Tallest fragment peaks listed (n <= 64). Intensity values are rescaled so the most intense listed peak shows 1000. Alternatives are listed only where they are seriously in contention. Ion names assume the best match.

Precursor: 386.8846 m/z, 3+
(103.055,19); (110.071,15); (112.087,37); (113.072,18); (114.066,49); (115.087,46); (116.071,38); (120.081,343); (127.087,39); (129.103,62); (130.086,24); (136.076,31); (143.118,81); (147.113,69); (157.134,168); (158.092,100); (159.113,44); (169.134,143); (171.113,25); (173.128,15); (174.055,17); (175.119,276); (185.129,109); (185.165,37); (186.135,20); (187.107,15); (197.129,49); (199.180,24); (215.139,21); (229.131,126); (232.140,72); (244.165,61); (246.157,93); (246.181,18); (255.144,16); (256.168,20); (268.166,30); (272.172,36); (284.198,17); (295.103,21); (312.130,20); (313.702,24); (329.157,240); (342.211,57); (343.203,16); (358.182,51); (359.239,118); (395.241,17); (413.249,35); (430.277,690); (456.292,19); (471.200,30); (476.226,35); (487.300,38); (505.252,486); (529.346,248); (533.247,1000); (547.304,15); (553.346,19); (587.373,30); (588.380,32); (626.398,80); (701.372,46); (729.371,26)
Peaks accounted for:
mz,ion
112.087,Imm-R-NH3
120.081,Imm-F
158.092,y1-NH3
175.119,y1
268.166,PGL internal
313.702,y6++
342.211,y3-NH3
358.182,a3
359.239,y3
505.252,a4
529.346,y5
533.247,b4
626.398,y6
Proposed peptide: RDNFPGLALR
Confidence: 90%
Molecular formula: C51H83N17O14
Calculated monoisotopic mass: 1157.6305 Da
Precursor mass error: +1.2 ppm
Share of listed intensity explained: 49%
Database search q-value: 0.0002
Protein match: Kelch-like protein 10 (KLHL10, Q6JEL2)
Protein positions: 585-594
Protein's organism: Homo sapiens
Neutral mass: 1157.632 Da

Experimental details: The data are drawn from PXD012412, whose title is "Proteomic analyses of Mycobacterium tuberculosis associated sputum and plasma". The study's record names Mycobacterium tuberculosis and Homo sapiens. Sample details: extract: FASP tryptic digest. Protease used: trypsin. Fragmentation: HCD; instrument: Q Exactive.